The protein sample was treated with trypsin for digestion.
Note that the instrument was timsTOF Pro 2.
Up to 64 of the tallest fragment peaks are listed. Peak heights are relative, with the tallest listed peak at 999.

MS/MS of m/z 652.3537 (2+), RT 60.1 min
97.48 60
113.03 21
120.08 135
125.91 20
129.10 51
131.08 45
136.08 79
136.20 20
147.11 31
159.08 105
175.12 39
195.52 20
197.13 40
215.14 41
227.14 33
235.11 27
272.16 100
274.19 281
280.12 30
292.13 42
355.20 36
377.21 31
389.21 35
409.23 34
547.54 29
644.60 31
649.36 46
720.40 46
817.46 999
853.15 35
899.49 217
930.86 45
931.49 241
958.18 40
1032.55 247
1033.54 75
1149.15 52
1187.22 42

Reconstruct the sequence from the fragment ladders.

Precursor m/z 652.3537, charge 2+, neutral mass 1302.693 Da.

We read the y series from the C-terminus, starting from water plus a proton (19.018):
y1 175.12: +156.10 = R
y2 274.19: +99.07 = V
y3 389.21: +115.02 = D
y5 649.36: +260.15 = perhaps F + L/I (order unknown)
y6 720.40: +71.04 = A
y7 817.46: +97.06 = P
y8 931.49: +114.03 = N
y9 1032.55: +101.06 = T
Step from the final y ion to the whole peptide (MH+): 271.15 = a stretch of undetermined residues

b series from the N-terminal end, starting value H+ (1.007):
b2 159.08: +158.07 = perhaps A + S, or G + T (order unknown)
b3 272.16: +113.08 = L/I

Reading, N- to C-terminus: (158.07 Da)LTNPA(260.15 Da)DVR (unresolved stretches are given as masses). Any L could be I.

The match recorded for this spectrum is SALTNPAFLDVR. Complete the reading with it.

- SA: calculated 158.069, observed 158.07
- FL: calculated 260.152, observed 260.15
The whole peptide comes to 1302.693 Da, against 1302.693 measured.

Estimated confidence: almost certain
Annotation: 120.08 is Imm-F | 131.08 is a2 | 159.08 is b2 | 175.12 is y1 | 197.13 is internal LT-H2O | 215.14 is internal LT | 272.16 is b3 | 274.19 is y2 | 355.20 is b4-H2O | 389.21 is y3 | 409.23 is y7 2+ | 649.36 is y5 | 720.40 is y6 | 817.46 is y7 | 931.49 is y8 | 1032.55 is y9